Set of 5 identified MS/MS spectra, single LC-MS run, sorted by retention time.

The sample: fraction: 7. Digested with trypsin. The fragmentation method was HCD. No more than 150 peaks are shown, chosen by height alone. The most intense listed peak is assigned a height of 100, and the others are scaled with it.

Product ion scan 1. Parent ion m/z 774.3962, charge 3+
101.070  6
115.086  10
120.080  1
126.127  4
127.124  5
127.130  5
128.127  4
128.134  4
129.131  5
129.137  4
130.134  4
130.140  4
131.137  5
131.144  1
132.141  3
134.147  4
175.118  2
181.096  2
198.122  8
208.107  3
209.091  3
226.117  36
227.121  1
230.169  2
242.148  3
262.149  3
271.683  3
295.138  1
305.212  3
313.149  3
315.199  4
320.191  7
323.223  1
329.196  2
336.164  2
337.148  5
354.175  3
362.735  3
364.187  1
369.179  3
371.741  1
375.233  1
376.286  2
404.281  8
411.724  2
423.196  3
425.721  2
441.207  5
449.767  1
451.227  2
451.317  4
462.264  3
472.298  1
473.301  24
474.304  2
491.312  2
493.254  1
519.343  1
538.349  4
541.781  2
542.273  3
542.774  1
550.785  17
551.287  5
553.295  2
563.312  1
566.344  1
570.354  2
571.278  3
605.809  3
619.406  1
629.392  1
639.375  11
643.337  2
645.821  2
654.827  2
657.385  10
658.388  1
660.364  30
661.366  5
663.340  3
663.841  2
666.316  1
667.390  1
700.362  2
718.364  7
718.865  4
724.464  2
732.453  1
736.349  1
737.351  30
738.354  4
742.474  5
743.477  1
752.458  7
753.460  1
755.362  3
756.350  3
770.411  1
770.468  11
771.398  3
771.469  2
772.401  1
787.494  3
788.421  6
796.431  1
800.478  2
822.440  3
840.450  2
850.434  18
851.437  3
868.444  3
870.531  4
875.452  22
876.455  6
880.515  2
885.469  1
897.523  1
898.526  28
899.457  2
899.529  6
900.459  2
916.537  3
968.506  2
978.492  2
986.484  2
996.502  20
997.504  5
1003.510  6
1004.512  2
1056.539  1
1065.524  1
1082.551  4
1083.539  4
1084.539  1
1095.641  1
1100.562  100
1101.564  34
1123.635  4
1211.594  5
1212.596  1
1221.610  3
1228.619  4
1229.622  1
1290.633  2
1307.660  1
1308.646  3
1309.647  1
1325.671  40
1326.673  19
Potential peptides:
  [TMTpro]-VS[Phospho]PSIQPQPQSQPTSLSR (98%)
Interpreted peaks:
m/z 175.118: y1
m/z 262.149: y2
m/z 375.233: y3
m/z 462.264: y4
m/z 563.312: y5
m/z 660.364: y6
m/z 788.421: y7
m/z 875.452: y8
m/z 1003.510: y9
m/z 1100.562: y10
m/z 550.785: y10++
m/z 1228.619: y11
m/z 1325.671: y12
m/z 663.340: y12++
m/z 404.281: b1
m/z 571.278: b2
m/z 755.362: b4
m/z 868.444: b5
m/z 996.502: b6
m/z 1221.610: b8
m/z 643.337: y6-NH3
m/z 770.411: y7-H2O
m/z 771.398: y7-NH3
m/z 986.484: y9-NH3
m/z 493.254: y9-H2O++
m/z 1082.551: y10-H2O
m/z 1083.539: y10-NH3
m/z 541.781: y10-H2O++
m/z 542.273: y10-NH3++
m/z 1211.594: y11-NH3
m/z 605.809: y11-H2O++
m/z 1307.660: y12-H2O
m/z 1308.646: y12-NH3
m/z 654.827: y12-NH3++
m/z 718.364: y13-H2O++
m/z 473.301: b2-H3PO4
m/z 570.354: b3-H3PO4
m/z 657.385: b4-H3PO4
m/z 737.351: b4-H2O
m/z 770.468: b5-H3PO4
m/z 850.434: b5-H2O
m/z 898.526: b6-H3PO4
m/z 978.492: b6-H2O
m/z 1123.635: b8-H3PO4
m/z 376.286: a1
m/z 840.450: a5
m/z 968.506: a6
m/z 198.122: int. QP-CO
m/z 226.117: int. QP
m/z 242.148: int. IQ
m/z 295.138: int. PQS-H2O
m/z 313.149: int. PQS
m/z 354.175: int. QPQ
m/z 441.207: int. QPQS
m/z 451.227: int. QPQP
m/z 666.316: int. PQPQSQ
m/z 101.070: imm Q
m/z 305.212: tag ion
m/z 126.127: tag reporter
m/z 127.124: tag reporter
m/z 127.130: tag reporter
m/z 128.127: tag reporter
m/z 128.134: tag reporter
m/z 129.131: tag reporter
m/z 129.137: tag reporter
m/z 130.134: tag reporter
m/z 130.140: tag reporter
m/z 131.137: tag reporter
m/z 131.144: tag reporter
m/z 132.141: tag reporter
m/z 134.147: tag reporter
m/z 227.121: int. QP iso1
m/z 474.304: b2-H3PO4 iso1
m/z 542.774: y10-NH3++ iso1
m/z 551.287: y10++ iso1
m/z 658.388: b4-H3PO4 iso1
m/z 661.366: y6 iso1
m/z 663.841: y12++ iso1
m/z 718.865: y13-H2O++ iso1
m/z 738.354: b4-H2O iso1
m/z 771.469: b5-H3PO4 iso1
m/z 772.401: y7-NH3 iso1
m/z 851.437: b5-H2O iso1
m/z 876.455: y8 iso1
m/z 899.529: b6-H3PO4 iso1
m/z 997.504: b6 iso1
m/z 1004.512: y9 iso1
m/z 1084.539: y10-NH3 iso1
m/z 1101.564: y10 iso1
m/z 1212.596: y11-NH3 iso1
m/z 1229.622: y11 iso1
m/z 1309.647: y12-NH3 iso1
m/z 1326.673: y12 iso1

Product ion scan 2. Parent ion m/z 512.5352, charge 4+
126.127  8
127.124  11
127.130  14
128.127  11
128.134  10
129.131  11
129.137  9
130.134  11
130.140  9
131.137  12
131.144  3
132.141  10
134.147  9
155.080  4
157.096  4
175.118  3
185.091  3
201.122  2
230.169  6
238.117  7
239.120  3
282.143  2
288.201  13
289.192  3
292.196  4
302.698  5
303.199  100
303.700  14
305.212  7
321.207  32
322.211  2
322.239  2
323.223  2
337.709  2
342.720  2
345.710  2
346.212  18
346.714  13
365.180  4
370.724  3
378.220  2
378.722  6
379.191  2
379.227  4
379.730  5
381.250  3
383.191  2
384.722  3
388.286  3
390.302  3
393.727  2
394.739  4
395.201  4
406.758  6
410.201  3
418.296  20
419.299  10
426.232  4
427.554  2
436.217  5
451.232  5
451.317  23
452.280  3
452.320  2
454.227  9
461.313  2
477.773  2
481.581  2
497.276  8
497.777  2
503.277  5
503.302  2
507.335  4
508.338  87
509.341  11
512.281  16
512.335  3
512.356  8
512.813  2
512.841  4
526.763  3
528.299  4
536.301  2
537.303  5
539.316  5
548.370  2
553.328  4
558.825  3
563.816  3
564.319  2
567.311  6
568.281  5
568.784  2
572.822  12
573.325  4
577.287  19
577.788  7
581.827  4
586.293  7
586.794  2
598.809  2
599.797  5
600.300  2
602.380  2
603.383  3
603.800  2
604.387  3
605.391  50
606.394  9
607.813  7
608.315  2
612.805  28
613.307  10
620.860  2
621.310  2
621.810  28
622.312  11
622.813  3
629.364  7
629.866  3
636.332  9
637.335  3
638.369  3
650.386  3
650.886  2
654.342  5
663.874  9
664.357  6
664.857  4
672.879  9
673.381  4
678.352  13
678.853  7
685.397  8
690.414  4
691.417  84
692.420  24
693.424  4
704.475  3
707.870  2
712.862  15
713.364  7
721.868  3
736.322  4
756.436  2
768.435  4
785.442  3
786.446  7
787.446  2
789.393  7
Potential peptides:
  [TMTpro]-RFT[Phospho]PPSTALSPGK[TMTpro] (95%)
Interpreted peaks:
m/z 451.317: y1
m/z 508.338: y2
m/z 605.391: y3
m/z 303.199: y3++
m/z 461.313: b1
m/z 789.393: b3
m/z 395.201: b3++
m/z 586.293: b7++
m/z 621.810: b8++
m/z 678.352: b9++
m/z 721.868: b10++
m/z 337.709: y4-H2O++
m/z 620.860: y10-H2O++
m/z 691.417: b3-H3PO4
m/z 346.212: b3-H3PO4++
m/z 394.739: b4-H3PO4++
m/z 526.763: b6-H2O++
m/z 537.303: b7-H3PO4++
m/z 577.287: b7-H2O++
m/z 572.822: b8-H3PO4++
m/z 612.805: b8-H2O++
m/z 629.364: b9-H3PO4++
m/z 672.879: b10-H3PO4++
m/z 712.862: b10-H2O++
m/z 155.080: int. PG
m/z 157.096: int. PS-CO
m/z 185.091: int. PS
m/z 201.122: int. LS
m/z 282.143: int. PPS
m/z 383.191: int. PPST
m/z 454.227: int. PPSTA
m/z 567.311: int. PPSTAL
m/z 305.212: tag ion
m/z 126.127: tag reporter
m/z 127.124: tag reporter
m/z 127.130: tag reporter
m/z 128.127: tag reporter
m/z 128.134: tag reporter
m/z 129.131: tag reporter
m/z 129.137: tag reporter
m/z 130.134: tag reporter
m/z 130.140: tag reporter
m/z 131.137: tag reporter
m/z 131.144: tag reporter
m/z 132.141: tag reporter
m/z 134.147: tag reporter
m/z 303.700: y3++ iso1
m/z 346.714: b3-H3PO4++ iso1
m/z 452.320: y1 iso1
m/z 509.341: y2 iso1
m/z 573.325: b8-H3PO4++ iso1
m/z 577.788: b7-H2O++ iso1
m/z 586.794: b7++ iso1
m/z 606.394: y3 iso1
m/z 613.307: b8-H2O++ iso1
m/z 622.312: b8++ iso1
m/z 622.813: b8++ iso2
m/z 629.866: b9-H3PO4++ iso1
m/z 673.381: b10-H3PO4++ iso1
m/z 678.853: b9++ iso1
m/z 692.420: b3-H3PO4 iso1
m/z 693.424: b3-H3PO4 iso2
m/z 713.364: b10-H2O++ iso1

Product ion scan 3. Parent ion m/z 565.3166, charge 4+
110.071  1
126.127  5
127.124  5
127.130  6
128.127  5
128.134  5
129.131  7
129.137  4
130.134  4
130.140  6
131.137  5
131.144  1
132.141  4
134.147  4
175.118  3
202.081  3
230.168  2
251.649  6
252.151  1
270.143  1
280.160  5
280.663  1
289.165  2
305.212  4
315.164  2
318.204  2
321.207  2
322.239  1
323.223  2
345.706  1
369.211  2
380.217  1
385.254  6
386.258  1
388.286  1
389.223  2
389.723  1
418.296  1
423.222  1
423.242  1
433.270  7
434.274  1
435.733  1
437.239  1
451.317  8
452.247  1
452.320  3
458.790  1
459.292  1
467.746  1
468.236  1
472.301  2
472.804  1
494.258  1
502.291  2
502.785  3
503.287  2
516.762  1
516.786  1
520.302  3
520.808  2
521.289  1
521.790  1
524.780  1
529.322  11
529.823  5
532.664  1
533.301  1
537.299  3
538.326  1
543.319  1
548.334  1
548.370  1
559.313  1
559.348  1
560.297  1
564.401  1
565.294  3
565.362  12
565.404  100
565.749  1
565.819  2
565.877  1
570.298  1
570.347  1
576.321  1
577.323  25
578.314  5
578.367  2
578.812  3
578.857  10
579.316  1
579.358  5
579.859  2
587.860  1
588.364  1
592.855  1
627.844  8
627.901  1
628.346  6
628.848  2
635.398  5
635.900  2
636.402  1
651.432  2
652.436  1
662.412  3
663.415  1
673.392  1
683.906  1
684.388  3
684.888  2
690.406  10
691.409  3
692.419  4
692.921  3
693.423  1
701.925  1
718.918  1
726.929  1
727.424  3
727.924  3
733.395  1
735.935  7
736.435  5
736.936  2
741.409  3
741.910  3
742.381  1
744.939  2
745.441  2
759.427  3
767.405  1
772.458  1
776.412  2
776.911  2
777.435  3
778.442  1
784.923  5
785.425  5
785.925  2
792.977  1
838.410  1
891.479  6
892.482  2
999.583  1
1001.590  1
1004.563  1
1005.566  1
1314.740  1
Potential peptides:
  [TMTpro]-QSGLSNLVNGK[TMTpro]S[Phospho]PIR (98%)
Interpreted peaks:
m/z 175.118: y1
m/z 385.254: y3
m/z 521.289: y6++
m/z 578.314: y7++
m/z 627.844: y8++
m/z 684.388: y9++
m/z 741.409: y10++
m/z 784.923: y11++
m/z 433.270: b1
m/z 520.302: b2
m/z 577.323: b3
m/z 690.406: b4
m/z 777.435: b5
m/z 891.479: b6
m/z 1004.563: b7
m/z 472.301: y6-H3PO4++
m/z 529.322: y7-H3PO4++
m/z 578.857: y8-H3PO4++
m/z 635.398: y9-H3PO4++
m/z 692.419: y10-H3PO4++
m/z 735.935: y11-H3PO4++
m/z 776.412: y11-NH3++
m/z 502.291: b2-H2O
m/z 559.313: b3-H2O
m/z 560.297: b3-NH3
m/z 759.427: b5-H2O
m/z 662.412: a4
m/z 202.081: int. SN
m/z 315.164: int. LSN
m/z 305.212: tag ion
m/z 126.127: tag reporter
m/z 127.124: tag reporter
m/z 127.130: tag reporter
m/z 128.127: tag reporter
m/z 128.134: tag reporter
m/z 129.131: tag reporter
m/z 129.137: tag reporter
m/z 130.134: tag reporter
m/z 130.140: tag reporter
m/z 131.137: tag reporter
m/z 131.144: tag reporter
m/z 132.141: tag reporter
m/z 134.147: tag reporter
m/z 386.258: y3 iso1
m/z 434.274: b1 iso1
m/z 472.804: y6-H3PO4++ iso1
m/z 521.790: y6++ iso1
m/z 529.823: y7-H3PO4++ iso1
m/z 578.812: y7++ iso1
m/z 579.316: y7++ iso2
m/z 579.358: y8-H3PO4++ iso1
m/z 579.859: y8-H3PO4++ iso2
m/z 628.346: y8++ iso1
m/z 628.848: y8++ iso2
m/z 635.900: y9-H3PO4++ iso1
m/z 636.402: y9-H3PO4++ iso2
m/z 663.415: a4 iso1
m/z 684.888: y9++ iso1
m/z 691.409: b4 iso1
m/z 692.921: y10-H3PO4++ iso1
m/z 693.423: y10-H3PO4++ iso2
m/z 736.435: y11-H3PO4++ iso1
m/z 736.936: y11-H3PO4++ iso2
m/z 741.910: y10++ iso1
m/z 776.911: y11-NH3++ iso1
m/z 778.442: b5 iso1
m/z 785.425: y11++ iso1
m/z 785.925: y11++ iso2
m/z 892.482: b6 iso1
m/z 1005.566: b7 iso1

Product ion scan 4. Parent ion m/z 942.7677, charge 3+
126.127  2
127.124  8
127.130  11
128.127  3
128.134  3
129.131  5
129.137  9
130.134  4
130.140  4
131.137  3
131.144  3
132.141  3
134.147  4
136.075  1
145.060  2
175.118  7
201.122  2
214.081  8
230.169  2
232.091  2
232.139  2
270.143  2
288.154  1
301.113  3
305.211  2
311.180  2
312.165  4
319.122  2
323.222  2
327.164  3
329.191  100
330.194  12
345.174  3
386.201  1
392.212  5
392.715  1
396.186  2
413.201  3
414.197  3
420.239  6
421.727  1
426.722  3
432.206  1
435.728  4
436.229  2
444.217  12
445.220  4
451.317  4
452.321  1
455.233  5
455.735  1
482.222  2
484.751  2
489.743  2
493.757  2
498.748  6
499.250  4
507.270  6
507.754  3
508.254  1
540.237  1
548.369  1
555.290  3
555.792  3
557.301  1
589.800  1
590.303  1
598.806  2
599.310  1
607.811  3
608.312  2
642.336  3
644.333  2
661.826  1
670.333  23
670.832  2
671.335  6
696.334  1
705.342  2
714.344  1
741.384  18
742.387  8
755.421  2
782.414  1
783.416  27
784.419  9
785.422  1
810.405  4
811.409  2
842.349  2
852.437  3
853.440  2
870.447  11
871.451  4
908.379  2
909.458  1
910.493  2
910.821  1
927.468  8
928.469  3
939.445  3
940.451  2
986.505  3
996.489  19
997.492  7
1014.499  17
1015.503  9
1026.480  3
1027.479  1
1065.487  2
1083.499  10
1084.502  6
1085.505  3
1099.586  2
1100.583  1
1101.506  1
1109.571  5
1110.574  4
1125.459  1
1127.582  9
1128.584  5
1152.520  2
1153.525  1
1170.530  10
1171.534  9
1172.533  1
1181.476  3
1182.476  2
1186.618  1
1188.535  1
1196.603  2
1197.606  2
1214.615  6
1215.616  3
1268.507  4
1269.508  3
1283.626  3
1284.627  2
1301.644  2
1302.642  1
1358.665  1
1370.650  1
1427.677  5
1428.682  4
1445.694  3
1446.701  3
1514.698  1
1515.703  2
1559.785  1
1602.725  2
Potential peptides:
  [TMTpro]-DSYLSGSLSSGSLSGSES[Phospho]PSLDPGR (99%)
Interpreted peaks:
m/z 175.118: y1
m/z 232.139: y2
m/z 329.191: y3
m/z 444.217: y4
m/z 557.301: y5
m/z 644.333: y6
m/z 741.384: y7
m/z 908.379: y8
m/z 1181.476: y11
m/z 1268.507: y12
m/z 420.239: b1
m/z 507.270: b2
m/z 670.333: b3
m/z 783.416: b4
m/z 870.447: b5
m/z 927.468: b6
m/z 1014.499: b7
m/z 1127.582: b8
m/z 1214.615: b9
m/z 1301.644: b10
m/z 1358.665: b11
m/z 1445.694: b12
m/z 311.180: y3-H2O
m/z 312.165: y3-NH3
m/z 810.405: y8-H3PO4
m/z 939.445: y9-H3PO4
m/z 1026.480: y10-H3PO4
m/z 1083.499: y11-H3PO4
m/z 1170.530: y12-H3PO4
m/z 1370.650: y14-H3PO4
m/z 714.344: y15-H3PO4++
m/z 1514.698: y16-H3PO4
m/z 852.437: b5-H2O
m/z 909.458: b6-H2O
m/z 996.489: b7-H2O
m/z 1109.571: b8-H2O
m/z 1196.603: b9-H2O
m/z 1283.626: b10-H2O
m/z 1427.677: b12-H2O
m/z 642.336: a3
m/z 755.421: a4
m/z 986.505: a7
m/z 1099.586: a8
m/z 1186.618: a9
m/z 145.060: int. SG
m/z 201.122: int. LS
m/z 214.081: int. SGS-H2O
m/z 232.091: int. SGS
m/z 270.143: int. SLS-H2O
m/z 288.154: int. SLS
m/z 319.122: int. SSGS
m/z 345.174: int. LSGS
m/z 413.201: int. PSLD
m/z 136.075: imm Y
m/z 305.211: tag ion
m/z 126.127: tag reporter
m/z 127.124: tag reporter
m/z 127.130: tag reporter
m/z 128.127: tag reporter
m/z 128.134: tag reporter
m/z 129.131: tag reporter
m/z 129.137: tag reporter
m/z 130.134: tag reporter
m/z 130.140: tag reporter
m/z 131.137: tag reporter
m/z 131.144: tag reporter
m/z 132.141: tag reporter
m/z 134.147: tag reporter
m/z 330.194: y3 iso1
m/z 445.220: y4 iso1
m/z 671.335: b3 iso1
m/z 742.387: y7 iso1
m/z 784.419: b4 iso1
m/z 785.422: b4 iso2
m/z 811.409: y8-H3PO4 iso1
m/z 853.440: b5-H2O iso1
m/z 871.451: b5 iso1
m/z 928.469: b6 iso1
m/z 940.451: y9-H3PO4 iso1
m/z 997.492: b7-H2O iso1
m/z 1015.503: b7 iso1
m/z 1027.479: y10-H3PO4 iso1
m/z 1084.502: y11-H3PO4 iso1
m/z 1085.505: y11-H3PO4 iso2
m/z 1100.583: a8 iso1
m/z 1110.574: b8-H2O iso1
m/z 1128.584: b8 iso1
m/z 1171.534: y12-H3PO4 iso1
m/z 1172.533: y12-H3PO4 iso2
m/z 1182.476: y11 iso1
m/z 1197.606: b9-H2O iso1
m/z 1215.616: b9 iso1
m/z 1269.508: y12 iso1
m/z 1284.627: b10-H2O iso1
m/z 1302.642: b10 iso1
m/z 1428.682: b12-H2O iso1
m/z 1446.701: b12 iso1
m/z 1515.703: y16-H3PO4 iso1

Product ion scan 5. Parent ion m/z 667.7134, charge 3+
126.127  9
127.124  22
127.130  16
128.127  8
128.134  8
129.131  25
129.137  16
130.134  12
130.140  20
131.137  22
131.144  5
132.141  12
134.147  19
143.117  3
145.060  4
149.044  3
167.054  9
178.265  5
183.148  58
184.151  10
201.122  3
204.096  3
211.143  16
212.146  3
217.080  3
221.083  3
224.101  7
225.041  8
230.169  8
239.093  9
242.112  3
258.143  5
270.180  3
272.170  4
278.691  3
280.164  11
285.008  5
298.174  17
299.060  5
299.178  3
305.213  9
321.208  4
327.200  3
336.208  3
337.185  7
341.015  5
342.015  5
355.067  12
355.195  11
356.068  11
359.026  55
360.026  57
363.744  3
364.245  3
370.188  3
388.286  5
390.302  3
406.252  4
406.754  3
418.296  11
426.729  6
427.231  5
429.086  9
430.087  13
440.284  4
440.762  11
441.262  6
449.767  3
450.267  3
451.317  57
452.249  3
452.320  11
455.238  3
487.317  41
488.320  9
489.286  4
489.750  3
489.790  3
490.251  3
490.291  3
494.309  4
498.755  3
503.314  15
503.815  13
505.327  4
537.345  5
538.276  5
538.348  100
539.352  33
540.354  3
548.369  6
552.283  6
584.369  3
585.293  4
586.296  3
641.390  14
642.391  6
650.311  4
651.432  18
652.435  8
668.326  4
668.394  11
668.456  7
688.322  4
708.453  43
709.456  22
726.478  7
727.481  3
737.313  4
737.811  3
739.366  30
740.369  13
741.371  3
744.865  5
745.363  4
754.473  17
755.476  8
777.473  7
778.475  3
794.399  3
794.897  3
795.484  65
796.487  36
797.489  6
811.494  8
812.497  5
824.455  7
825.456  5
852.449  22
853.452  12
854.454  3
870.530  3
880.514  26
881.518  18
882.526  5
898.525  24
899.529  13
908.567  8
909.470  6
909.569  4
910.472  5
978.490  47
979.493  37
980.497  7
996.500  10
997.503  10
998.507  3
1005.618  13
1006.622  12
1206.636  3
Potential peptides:
  [TMTpro]-LS[Phospho]PGLGSPISGLSK[TMTpro] (99%)
Interpreted peaks:
m/z 451.317: y1
m/z 538.348: y2
m/z 651.432: y3
m/z 708.453: y4
m/z 795.484: y5
m/z 908.567: y6
m/z 1005.618: y7
m/z 503.314: y7++
m/z 418.296: b1
m/z 585.293: b2
m/z 739.366: b4
m/z 852.449: b5
m/z 909.470: b6
m/z 996.500: b7
m/z 1206.636: b9
m/z 777.473: y5-H2O
m/z 494.309: y7-H2O++
m/z 487.317: b2-H3PO4
m/z 584.369: b3-H3PO4
m/z 641.390: b4-H3PO4
m/z 754.473: b5-H3PO4
m/z 811.494: b6-H3PO4
m/z 898.525: b7-H3PO4
m/z 978.490: b7-H2O
m/z 390.302: a1
m/z 824.455: a5
m/z 145.060: int. GS
m/z 183.148: int. PI-CO
m/z 201.122: int. IS
m/z 211.143: int. PI
m/z 224.101: int. GSP-H2O
m/z 242.112: int. GSP
m/z 258.143: int. LGS
m/z 280.164: int. SPI-H2O
m/z 298.174: int. SPI
m/z 355.195: int. LGSP
m/z 305.213: tag ion
m/z 126.127: tag reporter
m/z 127.124: tag reporter
m/z 127.130: tag reporter
m/z 128.127: tag reporter
m/z 128.134: tag reporter
m/z 129.131: tag reporter
m/z 129.137: tag reporter
m/z 130.134: tag reporter
m/z 130.140: tag reporter
m/z 131.137: tag reporter
m/z 131.144: tag reporter
m/z 132.141: tag reporter
m/z 134.147: tag reporter
m/z 184.151: int. PI-CO iso1
m/z 212.146: int. PI iso1
m/z 299.178: int. SPI iso1
m/z 452.320: y1 iso1
m/z 488.320: b2-H3PO4 iso1
m/z 503.815: y7++ iso1
m/z 539.352: y2 iso1
m/z 540.354: y2 iso2
m/z 586.296: b2 iso1
m/z 642.391: b4-H3PO4 iso1
m/z 652.435: y3 iso1
m/z 709.456: y4 iso1
m/z 740.369: b4 iso1
m/z 741.371: b4 iso2
m/z 755.476: b5-H3PO4 iso1
m/z 778.475: y5-H2O iso1
m/z 796.487: y5 iso1
m/z 797.489: y5 iso2
m/z 812.497: b6-H3PO4 iso1
m/z 825.456: a5 iso1
m/z 853.452: b5 iso1
m/z 854.454: b5 iso2
m/z 899.529: b7-H3PO4 iso1
m/z 909.569: y6 iso1
m/z 910.472: b6 iso1
m/z 979.493: b7-H2O iso1
m/z 980.497: b7-H2O iso2
m/z 997.503: b7 iso1
m/z 998.507: b7 iso2
m/z 1006.622: y7 iso1